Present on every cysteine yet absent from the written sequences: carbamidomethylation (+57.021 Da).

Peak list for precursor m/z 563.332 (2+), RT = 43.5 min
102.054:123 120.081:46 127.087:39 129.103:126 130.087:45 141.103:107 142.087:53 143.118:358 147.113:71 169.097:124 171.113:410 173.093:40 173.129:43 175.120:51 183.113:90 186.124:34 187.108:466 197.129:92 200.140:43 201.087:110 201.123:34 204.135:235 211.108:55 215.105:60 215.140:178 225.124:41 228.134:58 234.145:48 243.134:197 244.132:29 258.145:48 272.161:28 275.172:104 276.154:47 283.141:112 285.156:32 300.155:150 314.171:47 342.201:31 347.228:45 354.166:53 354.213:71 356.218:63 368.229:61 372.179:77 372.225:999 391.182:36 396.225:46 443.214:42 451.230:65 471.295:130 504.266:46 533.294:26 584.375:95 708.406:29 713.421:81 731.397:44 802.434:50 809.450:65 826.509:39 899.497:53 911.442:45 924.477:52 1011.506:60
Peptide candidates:
1. VAELEIVPAGK - 99%
Mods: none
Molecular formula: C51H88N12O16
Theoretical neutral mass: 1124.6441 Da
Bond coverage: 9 of 10
From protein: M18 family aminopeptidase (HMPREF9195_00291, A0AA87NTB6)
Stretches of unproven order: V1-A2
Marked peaks: 102.05 = E immonium, 129.10 = y1-H2O, 130.09 = y1-NH3, 141.10 = internal PA-CO, 143.12 = a2, 147.11 = y1, 169.10 = internal PA, 171.11 = b2, 173.09 = internal AE-CO, 186.12 = y2-H2O, 187.11 = y2-NH3, 197.13 = internal VP, 201.09 = internal AE, 204.14 = y2, 215.14 = internal EL-CO, 225.12 = internal EL-H2O, 243.13 = internal EL, 258.15 = y3-NH3, 272.16 = a3, 275.17 = y3, 300.16 = b3, 314.17 = internal AEL, 342.20 = internal EIV, 354.17 = internal ELE-H2O, 354.21 = y4-H2O, 356.22 = internal LEI, 372.18 = internal ELE, 372.23 = y4, 443.21 = internal AELE, 471.30 = y5, 584.38 = y6, 713.42 = y7, 826.51 = y8
Further peaks fit a co-eluting peptide: LNPANIIDEK [z=2] - 228.13 = b2, 276.15 = y2, 391.18 = y3, 396.23 = b4, 504.27 = y4, 731.40 = y6, 802.43 = y7

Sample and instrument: Recorded for this sample: material: cell pellet. The protein sample was treated with trypsin for digestion. Mass spectrometer: Q Exactive.